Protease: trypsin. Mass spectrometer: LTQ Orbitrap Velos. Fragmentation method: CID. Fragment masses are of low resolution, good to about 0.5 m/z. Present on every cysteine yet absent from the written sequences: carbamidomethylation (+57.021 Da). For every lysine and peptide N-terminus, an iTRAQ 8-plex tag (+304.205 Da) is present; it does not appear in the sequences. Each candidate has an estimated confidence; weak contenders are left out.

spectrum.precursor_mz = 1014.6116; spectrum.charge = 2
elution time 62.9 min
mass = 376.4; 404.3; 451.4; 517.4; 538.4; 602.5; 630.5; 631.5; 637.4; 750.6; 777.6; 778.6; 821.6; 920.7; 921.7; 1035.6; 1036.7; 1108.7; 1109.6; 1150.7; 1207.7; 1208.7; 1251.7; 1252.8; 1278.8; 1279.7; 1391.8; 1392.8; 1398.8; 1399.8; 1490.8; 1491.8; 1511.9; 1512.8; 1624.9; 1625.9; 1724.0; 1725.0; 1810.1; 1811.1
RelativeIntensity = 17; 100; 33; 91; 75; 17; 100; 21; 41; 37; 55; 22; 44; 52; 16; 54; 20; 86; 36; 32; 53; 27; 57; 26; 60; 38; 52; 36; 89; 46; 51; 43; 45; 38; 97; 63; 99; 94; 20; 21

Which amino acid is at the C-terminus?
The residue is lysine (K).

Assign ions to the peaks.
451.4 y1 +K | 538.4 y2 +S | 637.4 y3 +V | 750.6 y4 +L | 821.6 y5 +A | 920.7 y6 +V | 1035.6 y7 +D | 1150.7 y8 +D | 1251.7 y9 +T | 1398.8 y10 +F | 1511.9 y11 +L | 1624.9 y12 +L | 404.3 b1 +V | 517.4 b2 +L | 630.5 b3 +L | 777.6 b4 +F | 1108.7 b7 +TDD | 1207.7 b8 +V | 1278.8 b9 +A | 1391.8 b10 +L | 1490.8 b11 +V | 376.4 a1 | 602.5 a3 | 631.5 b3+i | 778.6 b4+i | 921.7 y6+i | 1036.7 y7+i | 1109.6 b7+i | 1208.7 b8+i | 1252.8 y9+i | 1279.7 b9+i | 1392.8 b10+i | 1399.8 y10+i | 1491.8 b11+i | 1512.8 y11+i | 1625.9 y12+i

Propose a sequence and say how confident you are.
- VLLFTDDVALVSK [99%]

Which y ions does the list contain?
y1, y2, y3, y4, y5, y6, y7, y8, y9, y10, y11 and y12.

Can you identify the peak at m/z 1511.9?
m/z 1511.9 corresponds to y11, i.e. the last 11 residues (LFTDDVALVSK), charge 1+.